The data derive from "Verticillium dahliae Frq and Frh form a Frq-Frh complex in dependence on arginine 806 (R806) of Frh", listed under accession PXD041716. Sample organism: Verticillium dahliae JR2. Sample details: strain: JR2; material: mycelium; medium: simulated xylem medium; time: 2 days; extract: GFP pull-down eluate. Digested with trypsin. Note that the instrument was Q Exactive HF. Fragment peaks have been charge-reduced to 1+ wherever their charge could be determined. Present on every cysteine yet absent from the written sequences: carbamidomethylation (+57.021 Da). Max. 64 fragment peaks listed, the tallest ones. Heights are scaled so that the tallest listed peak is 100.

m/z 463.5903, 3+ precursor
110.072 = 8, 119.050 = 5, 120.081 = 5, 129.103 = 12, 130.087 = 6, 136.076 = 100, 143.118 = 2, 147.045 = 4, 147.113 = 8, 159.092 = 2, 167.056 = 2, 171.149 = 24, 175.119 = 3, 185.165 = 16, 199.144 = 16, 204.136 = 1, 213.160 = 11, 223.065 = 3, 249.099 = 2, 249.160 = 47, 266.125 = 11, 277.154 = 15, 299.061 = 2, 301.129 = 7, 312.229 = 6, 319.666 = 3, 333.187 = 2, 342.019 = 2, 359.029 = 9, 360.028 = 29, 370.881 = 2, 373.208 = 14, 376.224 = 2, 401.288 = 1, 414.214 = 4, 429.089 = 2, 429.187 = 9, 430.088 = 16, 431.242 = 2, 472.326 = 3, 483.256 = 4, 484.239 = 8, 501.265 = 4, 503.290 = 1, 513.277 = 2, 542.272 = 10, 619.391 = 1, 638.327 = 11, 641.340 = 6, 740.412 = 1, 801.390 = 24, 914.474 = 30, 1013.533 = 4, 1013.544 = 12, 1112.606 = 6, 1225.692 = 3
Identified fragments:
  147.113 y1
  373.208 y3
  501.265 y4
  638.327 y5
  319.666 y5 2+
  801.390 y6
  914.474 y7
  1013.544 y8
  1112.606 y9
  1225.692 y10
  277.154 b2
  376.224 b3
  129.103 y1-H2O
  130.087 y1-NH3
  483.256 y4-H2O
  484.239 y4-NH3
  249.160 a2
  171.149 VV-CO internal
  185.165 LV-CO internal
  199.144 VV internal
  213.160 LV internal
  266.125 HQ internal
  301.129 YH internal
  312.229 LVV internal
  414.214 LYH internal
  429.187 YHQ internal
  542.272 LYHQ internal
  110.072 immonium H
  136.076 immonium Y
Best candidate: YLVVLYHQPEK
Certainty: 0.99
PTMs: none
Molecular formula: C67H101N15O17
Precursor error: -0.7 ppm
Intensity explained: 79%
Backbone bonds with an ion: 9 of 10
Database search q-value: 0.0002